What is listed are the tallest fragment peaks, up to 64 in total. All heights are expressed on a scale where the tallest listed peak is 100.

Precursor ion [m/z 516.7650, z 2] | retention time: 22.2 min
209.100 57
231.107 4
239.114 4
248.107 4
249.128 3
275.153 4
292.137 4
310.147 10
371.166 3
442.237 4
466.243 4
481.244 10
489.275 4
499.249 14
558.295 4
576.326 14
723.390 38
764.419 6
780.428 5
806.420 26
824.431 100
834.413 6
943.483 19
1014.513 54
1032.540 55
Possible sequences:
1. AHTFSQSVR, 95%
Calculated mass: 1031.5148 Da
Error: +0.6 ppm
Matched intensity: 61%
Backbone bonds with an ion: 4 of 8
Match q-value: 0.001
Precursor neutral mass: 1031.515 Da
Peaks accounted for:
y7	824.431
b2	209.100
y6	723.390
y7-H2O	806.420
y8-H2O	943.483
y8 2+	481.244
b3	310.147
int HT	239.114
b3-H2O	292.137
y4	489.275
y5-H2O	558.295
b7-H2O 2+	371.166

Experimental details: The sample under study is from Xenopus laevis. Recorded for this sample: material: chromatin immunoprecipitate from sperm nuclei replicated in egg extract; extract: formaldehyde cross-linked chromatin immunoprecipitation, in-gel tryptic digest. The protease here was trypsin. The mass spectrometer was TripleTOF 4600.